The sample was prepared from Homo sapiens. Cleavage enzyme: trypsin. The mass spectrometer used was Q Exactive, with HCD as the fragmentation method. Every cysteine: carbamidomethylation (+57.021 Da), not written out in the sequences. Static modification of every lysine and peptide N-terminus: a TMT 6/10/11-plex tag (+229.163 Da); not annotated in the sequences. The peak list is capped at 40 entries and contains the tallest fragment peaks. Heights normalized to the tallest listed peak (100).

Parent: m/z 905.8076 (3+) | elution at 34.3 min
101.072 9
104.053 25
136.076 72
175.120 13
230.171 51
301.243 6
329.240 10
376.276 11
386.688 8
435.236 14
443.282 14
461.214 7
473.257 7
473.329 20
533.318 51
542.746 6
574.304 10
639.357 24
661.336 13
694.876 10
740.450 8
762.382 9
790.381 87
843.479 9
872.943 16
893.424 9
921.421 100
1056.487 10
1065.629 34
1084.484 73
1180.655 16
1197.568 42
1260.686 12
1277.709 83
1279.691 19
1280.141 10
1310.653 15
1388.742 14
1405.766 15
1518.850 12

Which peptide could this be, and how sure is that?
GGETSEMYLIQPDSSVKPYR (high)

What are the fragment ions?
mz,ion
101.072,immonium Q
104.053,immonium M
136.076,immonium Y
175.120,y1
230.171,whole tag
435.236,y3
473.257,b3
533.318,y7++
574.304,b4
639.357,y9++
661.336,b5
694.876,y10-NH3++
762.382,a6
790.381,b6
843.479,int. PDSSVK
893.424,a7
921.421,b7
1056.487,a8
1065.629,y7
1084.484,b8
1180.655,y8
1197.568,b9
1260.686,y9-NH3
1277.709,y9
1310.653,b10
1388.742,y10-NH3
1405.766,y10
1518.850,y11

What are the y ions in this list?
y1, y3, y7, y8, y9, y10 and y11.

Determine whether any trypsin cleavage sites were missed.
No.

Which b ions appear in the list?
b3, b4, b5, b6, b7, b8, b9 and b10.